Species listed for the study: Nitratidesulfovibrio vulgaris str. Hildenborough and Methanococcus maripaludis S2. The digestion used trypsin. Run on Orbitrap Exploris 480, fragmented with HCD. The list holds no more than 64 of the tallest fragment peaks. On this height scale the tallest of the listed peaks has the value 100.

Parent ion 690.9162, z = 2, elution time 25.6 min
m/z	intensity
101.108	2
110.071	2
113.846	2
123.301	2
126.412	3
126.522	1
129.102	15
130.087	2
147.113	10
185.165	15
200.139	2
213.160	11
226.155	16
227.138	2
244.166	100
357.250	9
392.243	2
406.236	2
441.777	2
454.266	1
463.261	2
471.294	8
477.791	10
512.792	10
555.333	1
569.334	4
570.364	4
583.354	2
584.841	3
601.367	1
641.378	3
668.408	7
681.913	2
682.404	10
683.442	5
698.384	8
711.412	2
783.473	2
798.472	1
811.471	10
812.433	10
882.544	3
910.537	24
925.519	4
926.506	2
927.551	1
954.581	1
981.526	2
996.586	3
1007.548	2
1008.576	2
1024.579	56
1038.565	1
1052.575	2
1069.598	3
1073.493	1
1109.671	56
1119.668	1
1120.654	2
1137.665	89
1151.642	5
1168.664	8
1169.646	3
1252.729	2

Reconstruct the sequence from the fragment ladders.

Converting the precursor at m/z 690.9162 (2+) to neutral mass gives 1379.818 Da.

Beginning at water plus a proton (19.018), read the y ions from the C-terminus:
y1 147.113: +128.095 = K
y2 244.166: +97.053 = P
y3 357.250: +113.084 = L/I
y4 471.294: +114.044 = N
y5 570.364: +99.070 = V
y6 683.442: +113.078 = L/I
y7 798.472: +115.030 = D
y8 954.581: +156.109 = R
y9 1069.598: +115.017 = D
y10 1168.664: +99.066 = V
From the final y ion to the full peptide (MH+): 212.16 = a mass that would fit L/I + V

Start at 1.007 (a proton) and follow the b series from the N-terminus:
b2 213.160: +212.153 = a mass that would fit L/I + V
b? 583.354: +370.194 = residues not identified by this step
b? 698.384: +115.030 = D
b? 811.471: +113.087 = L/I
b? 910.537: +99.066 = V
b? 1024.579: +114.042 = N
b? 1137.665: +113.086 = L/I
(MH+ - H2O) less the final b ion: 225.15 = a mass that would fit K + P

These steps get as far as [212.153]VDRDLVNLPK, leaving the gaps open. Any L could be I.

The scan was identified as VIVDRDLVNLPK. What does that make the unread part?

212.153: VI, 212.152 by calculation
The peptide's calculated mass is 1379.814 Da.

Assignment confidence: 0.99
Annotated peaks: 101.108 is K immonium, 129.102 is y1-H2O, 130.087 is y1-NH3, 147.113 is y1, 185.165 is a2, 213.160 is b2, 226.155 is y2-H2O, 227.138 is y2-NH3, 244.166 is y2, 357.250 is y3, 406.236 is b7²⁺, 454.266 is y4-NH3, 471.294 is y4, 477.791 is y8²⁺, 512.792 is b9²⁺, 569.334 is b10²⁺, 570.364 is y5, 583.354 is b5, 584.841 is y10²⁺, 641.378 is y11²⁺, 681.913 is parent-H2O²⁺, 682.404 is parent-NH3²⁺, 683.442 is y6, 698.384 is b6, 783.473 is a7, 798.472 is y7, 811.471 is b7, 882.544 is a8, 910.537 is b8, 954.581 is y8, 996.586 is a9, 1007.548 is b9-NH3, 1024.579 is b9, 1052.575 is y9-NH3, 1069.598 is y9, 1109.671 is a10, 1119.668 is b10-H2O, 1120.654 is b10-NH3, 1137.665 is b10, 1151.642 is y10-NH3, 1168.664 is y10